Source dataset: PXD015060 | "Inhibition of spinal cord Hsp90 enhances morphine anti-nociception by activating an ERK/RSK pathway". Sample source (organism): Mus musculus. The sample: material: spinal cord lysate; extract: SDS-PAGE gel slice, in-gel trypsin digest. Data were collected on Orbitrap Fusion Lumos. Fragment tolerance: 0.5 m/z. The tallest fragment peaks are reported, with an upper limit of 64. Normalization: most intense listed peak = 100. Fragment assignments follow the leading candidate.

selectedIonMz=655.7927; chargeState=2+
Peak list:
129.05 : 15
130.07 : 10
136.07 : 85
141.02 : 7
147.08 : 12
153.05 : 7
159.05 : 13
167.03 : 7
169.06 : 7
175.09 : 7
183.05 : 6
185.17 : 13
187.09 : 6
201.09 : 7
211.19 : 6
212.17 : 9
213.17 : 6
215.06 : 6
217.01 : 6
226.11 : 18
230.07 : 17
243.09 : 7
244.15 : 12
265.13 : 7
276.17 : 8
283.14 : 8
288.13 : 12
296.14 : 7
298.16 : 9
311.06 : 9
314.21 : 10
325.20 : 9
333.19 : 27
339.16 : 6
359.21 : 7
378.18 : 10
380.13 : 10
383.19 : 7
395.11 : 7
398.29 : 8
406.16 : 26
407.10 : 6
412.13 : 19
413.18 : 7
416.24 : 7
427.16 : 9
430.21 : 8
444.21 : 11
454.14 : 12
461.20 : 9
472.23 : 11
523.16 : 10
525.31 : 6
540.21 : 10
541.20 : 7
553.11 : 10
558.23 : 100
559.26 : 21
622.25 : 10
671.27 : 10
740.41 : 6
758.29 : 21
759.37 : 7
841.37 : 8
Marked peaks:
129.05,y1-H2O+
136.07,Y immonium
147.08,y1+
215.06,a2+
226.11,b2-NH3+
243.09,b2+
276.17,y2+
333.19,y3+
378.18,a3+
406.16,b3+
407.10,b3+ isotope
444.21,y4-NH3+ or y8-H2O++
461.20,y4+
540.21,y5-H2O+
553.11,b4+
558.23,y5+
559.26,y5+ isotope
622.25,b5-H2O+
671.27,y6+
740.41,y7-H2O+
758.29,y7+
759.37,y7+ isotope
Possible sequences: {"(-17.03)-QMYM(+15.99)SLPQGEK": "99%"}
Error: +2.0 ppm | Cleavages seen: 9 of 10 | Taxon: Mus musculus | Observed mass: 1309.571 Da